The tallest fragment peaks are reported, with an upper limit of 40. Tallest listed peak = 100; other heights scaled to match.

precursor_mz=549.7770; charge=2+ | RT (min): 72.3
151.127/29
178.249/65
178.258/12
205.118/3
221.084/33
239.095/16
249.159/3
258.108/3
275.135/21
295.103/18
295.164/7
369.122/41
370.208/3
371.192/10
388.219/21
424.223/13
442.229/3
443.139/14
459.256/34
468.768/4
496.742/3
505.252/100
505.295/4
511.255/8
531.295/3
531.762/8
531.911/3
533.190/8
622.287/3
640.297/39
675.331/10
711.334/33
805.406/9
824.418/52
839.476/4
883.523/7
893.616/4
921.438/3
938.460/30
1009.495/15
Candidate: YLFSEALNAA
How sure: 0.99
Not ruled out: nothing close
PTMs: none
Calculated mass: 1097.5393 Da
Precursor mass error: +0.1 ppm
Explained intensity: 43%
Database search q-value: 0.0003
Source protein: Lipopolysaccharide-responsive and beige-like anchor protein (LRBA, P50851)
Ions assigned: 275.135 [y3] | 388.219 [y4] | 459.256 [y5] | 675.331 [y7] | 424.223 [b3] | 511.255 [b4] | 640.297 [b5] | 711.334 [b6] | 824.418 [b7] | 938.460 [b8] | 1009.495 [b9] | 258.108 [y3-17] | 370.208 [y4-18] | 371.192 [y4-17] | 442.229 [y5-17] | 622.287 [b5-18] | 921.438 [b8-17] | 249.159 [a2]

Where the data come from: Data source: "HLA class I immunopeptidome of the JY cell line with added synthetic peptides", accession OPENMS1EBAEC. Origin (species): Homo sapiens. Recorded for this sample: strain: JY cell line. Note that the peptides were measured with no protease digestion. Method used for fragmentation: CID.